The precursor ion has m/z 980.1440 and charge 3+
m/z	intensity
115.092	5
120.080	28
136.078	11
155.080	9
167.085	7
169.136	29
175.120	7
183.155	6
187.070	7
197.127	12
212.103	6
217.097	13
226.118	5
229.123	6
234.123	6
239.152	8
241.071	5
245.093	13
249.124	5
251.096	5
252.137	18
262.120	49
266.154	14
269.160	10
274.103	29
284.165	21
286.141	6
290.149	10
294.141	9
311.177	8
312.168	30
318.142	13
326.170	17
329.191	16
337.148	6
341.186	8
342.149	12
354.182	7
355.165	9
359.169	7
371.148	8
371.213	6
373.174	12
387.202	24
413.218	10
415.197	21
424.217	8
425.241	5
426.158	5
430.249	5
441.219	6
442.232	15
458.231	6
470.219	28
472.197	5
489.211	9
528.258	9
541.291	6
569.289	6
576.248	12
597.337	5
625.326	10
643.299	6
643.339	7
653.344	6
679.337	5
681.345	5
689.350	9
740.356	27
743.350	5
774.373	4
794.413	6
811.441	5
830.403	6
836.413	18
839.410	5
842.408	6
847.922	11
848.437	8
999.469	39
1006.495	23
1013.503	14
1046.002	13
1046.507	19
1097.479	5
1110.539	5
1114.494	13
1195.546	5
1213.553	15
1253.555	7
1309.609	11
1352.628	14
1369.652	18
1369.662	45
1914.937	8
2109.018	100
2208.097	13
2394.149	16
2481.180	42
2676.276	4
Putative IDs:
* FNPVSGEVPPGYPLDVRDYFLSC(cam)PGR [0.99]
Mods: carbamidomethylation on C23
Monoisotopic mass: 2937.4120 Da
Precursor error: -0.6 ppm
Matched intensity: 59%
Bonds covered: 17 of 25
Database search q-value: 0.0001
Precursor neutral mass: 2937.410 Da
Stretches of unproven order: F1-N2, G6-E7, G11-Y12, P13-D15, V16-R17, S22-C23, P24-G25
Ion assignments: 175.120 [y1], 329.191 [y3], 576.248 [y5], 689.350 [y6], 836.413 [y7], 999.469 [y8], 1114.494 [y9], 1369.662 [y11], 847.922 [y14^2+], 1914.937 [y16], 1006.495 [y17^2+], 2109.018 [y18], 2208.097 [y19], 2394.149 [y21], 2481.180 [y22], 262.120 [b2], 359.169 [b3], 458.231 [b4], 830.403 [b8], 312.168 [y3-17], 472.197 [y4-17], 1097.479 [y9-17], 1253.555 [y10-17], 1352.628 [y11-17], 839.410 [y14-17^2+], 1046.002 [y18-18^2+], 1046.507 [y18-17^2+], 245.093 [b2-17], 342.149 [b3-17], 441.219 [b4-17], 234.123 [a2], 155.080 [PG internal], 187.070 [GE internal], 197.127 [PV internal], 212.103 [NP internal], 274.103 [SGE internal], 286.141 [GEV internal], 318.142 [PGY internal], 326.170 [EVP internal], 373.174 [VSGE internal], 415.197 [PPGY internal], 425.241 [PLDV internal], 569.289 [PVSGEV internal], 120.080 [imm. F], 136.078 [imm. Y]

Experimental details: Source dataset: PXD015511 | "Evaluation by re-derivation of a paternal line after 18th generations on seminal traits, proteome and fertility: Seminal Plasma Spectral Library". The sample derives from Oryctolagus cuniculus. Pooled seminal plasma was resolved by 1D SDS-PAGE into 5 slices, in-gel trypsin digested, and analysed by nano-LC (C18, 30 min gradient) on a TripleTOF 5600 in data-dependent acquisition for a spectral library. Proteins were cut into peptides with trypsin. Spectrometer: TripleTOF 5600.